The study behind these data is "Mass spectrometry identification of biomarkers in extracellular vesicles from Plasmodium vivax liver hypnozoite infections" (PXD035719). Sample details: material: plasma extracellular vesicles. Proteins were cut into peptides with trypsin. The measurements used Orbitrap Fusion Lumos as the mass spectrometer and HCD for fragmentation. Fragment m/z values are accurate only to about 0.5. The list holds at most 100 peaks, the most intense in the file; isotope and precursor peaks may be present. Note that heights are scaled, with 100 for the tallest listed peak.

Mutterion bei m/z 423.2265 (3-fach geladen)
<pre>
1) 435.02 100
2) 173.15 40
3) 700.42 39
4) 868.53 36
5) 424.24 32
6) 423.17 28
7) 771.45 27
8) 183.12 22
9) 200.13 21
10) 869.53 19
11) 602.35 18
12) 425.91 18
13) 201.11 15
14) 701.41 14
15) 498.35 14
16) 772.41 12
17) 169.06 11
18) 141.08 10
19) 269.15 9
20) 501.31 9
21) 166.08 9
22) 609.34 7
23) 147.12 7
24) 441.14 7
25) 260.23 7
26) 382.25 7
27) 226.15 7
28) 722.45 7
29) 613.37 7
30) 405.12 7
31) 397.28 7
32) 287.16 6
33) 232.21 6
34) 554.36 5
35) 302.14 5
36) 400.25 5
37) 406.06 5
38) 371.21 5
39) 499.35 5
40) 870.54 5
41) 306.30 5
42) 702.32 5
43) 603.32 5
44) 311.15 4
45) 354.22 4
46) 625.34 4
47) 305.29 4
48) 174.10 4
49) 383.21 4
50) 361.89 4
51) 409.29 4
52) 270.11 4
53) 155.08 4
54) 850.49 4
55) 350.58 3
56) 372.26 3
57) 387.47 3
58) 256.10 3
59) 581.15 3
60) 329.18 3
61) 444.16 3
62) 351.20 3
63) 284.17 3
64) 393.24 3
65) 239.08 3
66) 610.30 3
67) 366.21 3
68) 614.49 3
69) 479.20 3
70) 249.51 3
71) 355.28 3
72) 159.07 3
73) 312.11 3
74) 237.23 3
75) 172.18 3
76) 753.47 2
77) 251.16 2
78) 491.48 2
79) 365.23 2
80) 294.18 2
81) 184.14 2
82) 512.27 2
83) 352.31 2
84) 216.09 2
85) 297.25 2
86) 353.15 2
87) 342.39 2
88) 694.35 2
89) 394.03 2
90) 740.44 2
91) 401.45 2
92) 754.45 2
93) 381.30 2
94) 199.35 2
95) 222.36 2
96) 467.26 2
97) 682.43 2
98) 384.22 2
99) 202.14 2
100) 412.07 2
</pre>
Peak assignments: 147.12 = y1 | 260.23 = y2 | 397.28 = y3 | 498.35 = y4 | 613.37 = y5 | 700.42 = y6 | 771.45 = y7 | 868.53 = y8 | 435.02 = y8++ | 200.13 = b2 | 287.16 = b3 | 400.25 = b4 | 425.91 = y8-H2O++ | 183.12 = b2-NH3 | 269.15 = b3-H2O | 172.18 = a2 | 499.35 = y4 M+1 | 614.49 = y5 M+1 | 701.41 = y6 M+1 | 772.41 = y7 M+1 | 869.53 = y8 M+1
Putative peptide: AQSLPASDTHLK
Estimated probability: 99%
Calculated monoisotopic mass: 1266.6568 Da; Intensity explained: 48%; Bonds covered: 10 of 11; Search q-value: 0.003; Stretches of unproven order: A1-Q2